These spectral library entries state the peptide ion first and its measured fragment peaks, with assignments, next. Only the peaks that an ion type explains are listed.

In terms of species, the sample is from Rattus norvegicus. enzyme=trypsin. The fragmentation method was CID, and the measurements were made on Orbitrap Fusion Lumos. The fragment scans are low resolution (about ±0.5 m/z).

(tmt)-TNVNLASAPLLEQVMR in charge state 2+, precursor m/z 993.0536
m_z=984.25, ab=999, id=p-18^2
m_z=1214.70, ab=450, id=y11
m_z=1143.64, ab=377, id=y10
m_z=985.59, ab=290, id=y8
m_z=1441.85, ab=290, id=y13
m_z=842.46, ab=281, id=b6
m_z=929.56, ab=268, id=b7
m_z=771.47, ab=235, id=b5
m_z=1056.55, ab=232, id=y9
m_z=1327.77, ab=169, id=y12
m_z=658.39, ab=163, id=b4
m_z=1144.58, ab=156, id=y10 isotope
m_z=1000.57, ab=139, id=b8
m_z=982.56, ab=132, id=b8-18
m_z=758.46, ab=125, id=y6-17
m_z=516.35, ab=116, id=a3
m_z=1452.90, ab=106, id=b12
m_z=743.45, ab=93, id=a5
m_z=533.24, ab=86, id=y4
Certainty: high, 99%

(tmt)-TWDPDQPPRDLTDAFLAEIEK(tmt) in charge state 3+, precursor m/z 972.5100
m_z=1142.61, ab=999, id=y18^2
m_z=632.38, ab=760, id=b3
m_z=923.85, ab=641, id=y14^2
m_z=844.51, ab=623, id=b5
m_z=1036.72, ab=533, id=y16^2
m_z=1149.75, ab=417, id=y8
m_z=884.01, ab=363, id=b13^2
m_z=818.53, ab=116, id=y5
m_z=1049.67, ab=108, id=b16^2
m_z=931.63, ab=102, id=y6
m_z=1206.20, ab=101, id=b19^2
m_z=1085.34, ab=91, id=b17^2 or y17-18^2
m_z=747.38, ab=84, id=y4
m_z=376.32, ab=73, id=y1
m_z=1270.65, ab=73, id=b20^2
m_z=914.69, ab=71, id=y6-17
m_z=505.33, ab=69, id=y2
m_z=618.48, ab=69, id=y3
m_z=719.50, ab=66, id=b10^2
m_z=992.90, ab=58, id=b15^2
m_z=1040.75, ab=53, id=b16-18^2
m_z=1150.66, ab=52, id=y8 isotope
Certainty: high, 99%

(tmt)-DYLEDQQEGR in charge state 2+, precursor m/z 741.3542
m_z=865.40, ab=999, id=b5
m_z=617.26, ab=603, id=y5
m_z=345.22, ab=264, id=b1
m_z=1137.50, ab=200, id=y9
m_z=599.26, ab=198, id=y5-18
m_z=1250.63, ab=172, id=b8
m_z=621.29, ab=146, id=b3
m_z=750.30, ab=131, id=b4
m_z=508.21, ab=128, id=b2
m_z=861.38, ab=92, id=y7
m_z=993.44, ab=75, id=b6
m_z=1121.56, ab=72, id=b7
m_z=974.41, ab=62, id=y8
m_z=1307.66, ab=52, id=b9
m_z=232.17, ab=42, id=y2
m_z=593.32, ab=33, id=a3
m_z=866.49, ab=28, id=b5 isotope
m_z=480.27, ab=27, id=a2
m_z=489.23, ab=24, id=y4
m_z=618.23, ab=23, id=y5 isotope
m_z=344.25, ab=22, id=y3-17
m_z=1138.57, ab=18, id=y9 isotope
m_z=847.43, ab=13, id=b5-18
Certainty: high, 99%

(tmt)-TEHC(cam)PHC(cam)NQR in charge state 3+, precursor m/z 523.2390
m_z=811.35, ab=999, id=y6
m_z=406.22, ab=804, id=y6^2
m_z=597.29, ab=674, id=b3
m_z=357.72, ab=577, id=y5^2
m_z=379.25, ab=499, id=b4^2
m_z=517.43, ab=471, id=p-18^3
m_z=486.45, ab=452, id=y7^2
m_z=577.32, ab=433, id=y4
m_z=757.28, ab=430, id=b4
m_z=460.17, ab=350, id=b2
m_z=554.73, ab=286, id=y8^2
m_z=496.37, ab=235, id=b6^2
m_z=812.34, ab=224, id=y6 isotope
m_z=697.28, ab=223, id=b9^2 or y5-17
m_z=714.34, ab=189, id=y5
m_z=598.24, ab=136, id=b3 isotope
m_z=758.29, ab=133, id=b4 isotope
m_z=299.22, ab=112, id=b3^2
m_z=417.19, ab=109, id=y3
m_z=578.19, ab=99, id=y4 isotope
m_z=569.23, ab=86, id=a3
m_z=576.43, ab=72, id=b7^2
m_z=715.45, ab=55, id=y5 isotope
m_z=633.41, ab=54, id=b8^2
Certainty: high, 99%